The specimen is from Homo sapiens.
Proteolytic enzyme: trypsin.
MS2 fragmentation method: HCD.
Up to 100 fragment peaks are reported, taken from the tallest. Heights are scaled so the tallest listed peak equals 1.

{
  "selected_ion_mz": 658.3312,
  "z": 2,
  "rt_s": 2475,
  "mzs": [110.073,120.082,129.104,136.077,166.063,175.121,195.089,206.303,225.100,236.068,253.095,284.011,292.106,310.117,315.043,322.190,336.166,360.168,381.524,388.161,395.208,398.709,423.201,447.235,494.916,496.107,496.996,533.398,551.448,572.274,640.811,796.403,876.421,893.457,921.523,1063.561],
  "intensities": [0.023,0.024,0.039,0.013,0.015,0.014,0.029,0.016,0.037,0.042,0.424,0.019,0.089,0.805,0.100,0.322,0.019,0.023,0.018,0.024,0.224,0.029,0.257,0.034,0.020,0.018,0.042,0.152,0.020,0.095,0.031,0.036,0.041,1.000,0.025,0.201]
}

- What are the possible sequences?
  DHGIPPYVDFR
Assignment confidence: 0.99

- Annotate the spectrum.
  110.073: imm. H
120.082: imm. F
136.077: imm. Y
175.121: y1
195.089: int. HG
225.100: a2
253.095: b2
292.106: b3-18
310.117: b3
322.190: y2
395.208: a4
398.709: y6(2+)
423.201: b4
447.235: y7(2+)
572.274: int. PPYVD
796.403: y6
893.457: y7
1063.561: y9

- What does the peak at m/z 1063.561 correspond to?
  m/z 1063.561 is identified as y9, representing the last 9 residues (GIPPYVDFR), charge 1+.

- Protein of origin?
  Probable oxidoreductase PXDNL (PXDNL, A1KZ92), residues 1147 to 1157.

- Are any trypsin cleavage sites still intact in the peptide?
  No missed sites.